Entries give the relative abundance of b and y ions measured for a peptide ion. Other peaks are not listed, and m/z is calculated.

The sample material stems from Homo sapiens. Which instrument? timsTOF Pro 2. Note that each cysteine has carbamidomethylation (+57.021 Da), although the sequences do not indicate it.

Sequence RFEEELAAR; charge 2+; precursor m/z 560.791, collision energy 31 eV
304.177 : 0.708 b2
317.193 : 0.381 y3
430.277 : 0.637 y4
433.219 : 0.531 b3
559.320 : 0.487 y5
562.262 : 0.593 b4
688.362 : 0.779 y6
691.305 : 0.265 b5
804.389 : 0.372 b6
817.405 : 0.319 y7
875.426 : 1.000 b7
946.463 : 0.203 b8
964.473 : 0.372 y8

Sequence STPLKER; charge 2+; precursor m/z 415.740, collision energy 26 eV
304.162 : 0.116 y2
399.224 : 0.148 b4
432.257 : 0.361 y3
545.341 : 0.443 y4
642.393 : 1.000 y5
656.361 : 0.121 b6
743.441 : 0.080 y6

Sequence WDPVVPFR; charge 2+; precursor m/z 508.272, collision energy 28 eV
302.114 : 0.201 b2
399.166 : 0.158 b3
419.240 : 0.560 y3
498.235 : 0.190 b4
518.309 : 0.447 y4
597.303 : 0.123 b5
617.377 : 0.433 y5
714.430 : 1.000 y6
829.457 : 0.338 y7
841.424 : 0.197 b7

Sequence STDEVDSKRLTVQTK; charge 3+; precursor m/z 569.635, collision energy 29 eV
248.160 : 0.177 y2
304.114 : 0.269 b3
433.157 : 0.186 b4
530.827 : 0.250 y9++
532.225 : 0.159 b5
566.286 : 0.092 b10++
576.335 : 0.085 y5
588.341 : 0.177 y10++
637.875 : 0.241 y11++
647.252 : 0.168 b6
702.396 : 0.588 y12++
730.373 : 0.101 b13++
759.910 : 1.000 y13++
780.897 : 0.124 b14++
810.434 : 0.097 y14++
845.520 : 0.103 y7
1175.674 : 0.069 y10

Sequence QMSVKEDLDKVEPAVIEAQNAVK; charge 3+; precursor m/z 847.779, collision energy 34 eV
431.261 : 0.633 y4
446.207 : 0.398 b4
559.320 : 0.492 y5
570.325 : 0.570 y11++
574.302 : 0.391 b5
630.357 : 0.086 y6
634.846 : 0.453 y12++
637.326 : 0.961 b11++
684.380 : 0.391 y13++
701.848 : 1.000 b12++
703.344 : 0.188 b6
748.428 : 0.805 y14++
750.374 : 0.766 b13++
759.400 : 0.570 y7
785.893 : 0.781 b14++
818.371 : 0.172 b7
835.427 : 0.375 b15++
872.484 : 0.367 y8
891.969 : 0.484 b16++
971.552 : 0.445 y9
1042.589 : 0.172 y10
1046.482 : 0.211 b9
1048.565 : 0.305 y19++
1113.060 : 0.336 b20++
1139.642 : 0.336 y11
1141.616 : 0.445 y21++
1198.112 : 0.406 b22++
1268.684 : 0.250 y12
1367.753 : 0.188 y13

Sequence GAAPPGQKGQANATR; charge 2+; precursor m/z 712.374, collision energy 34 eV
297.156 : 0.495 b4
451.230 : 0.663 b6
532.284 : 0.737 y5
579.289 : 0.600 b7
660.342 : 0.790 y6
717.364 : 0.474 y7
764.405 : 0.126 b9
845.459 : 1.000 y8
1030.539 : 0.453 y10
1077.544 : 0.610 b12
1127.592 : 0.547 y11
1148.581 : 0.547 b13
1224.644 : 0.116 y12
1295.682 : 0.284 y13

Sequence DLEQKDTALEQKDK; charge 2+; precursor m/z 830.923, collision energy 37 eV
390.235 : 0.314 y3
614.314 : 1.000 b5
729.341 : 0.671 b6
830.389 : 0.886 b7
831.457 : 0.614 y7
932.505 : 0.486 y8
1175.627 : 0.171 y10

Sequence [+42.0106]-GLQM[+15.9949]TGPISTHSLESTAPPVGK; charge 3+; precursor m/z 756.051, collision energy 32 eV
249.158 : 0.259 y5++
611.825 : 0.178 y12++
662.349 : 0.247 y13++
755.864 : 0.413 b14++
756.425 : 0.069 y8
943.455 : 0.334 b9
1027.515 : 1.000 y20++
1044.503 : 0.084 b10
1222.643 : 0.244 y12

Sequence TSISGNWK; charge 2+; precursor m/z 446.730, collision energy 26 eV
302.171 : 0.135 b3
333.192 : 0.167 y2
389.203 : 0.025 b4
446.225 : 0.065 b5
447.235 : 0.092 y3
504.257 : 0.261 y4
591.289 : 1.000 y5
704.373 : 0.479 y6
791.405 : 0.416 y7

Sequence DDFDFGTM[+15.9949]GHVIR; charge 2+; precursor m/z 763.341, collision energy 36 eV
288.203 : 0.414 y2
493.157 : 0.879 b4
581.352 : 0.655 y5
640.225 : 0.862 b5
829.435 : 1.000 y7
886.456 : 0.707 y8
1148.552 : 0.707 y10
1238.478 : 0.552 b11

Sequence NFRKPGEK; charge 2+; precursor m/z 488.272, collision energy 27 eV
418.220 : 0.487 b3
430.230 : 1.000 y4
546.315 : 0.654 b4
558.325 : 0.295 y5
700.389 : 0.641 b6
714.426 : 0.744 y6
829.432 : 0.705 b7
861.494 : 0.397 y7

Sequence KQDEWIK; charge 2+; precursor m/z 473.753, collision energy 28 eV
260.197 : 0.196 y2
372.188 : 0.118 b3
446.276 : 0.318 y3
501.230 : 0.494 b4
575.319 : 0.367 y4
687.310 : 0.988 b5
690.346 : 0.347 y5
800.394 : 0.384 b6
818.404 : 1.000 y6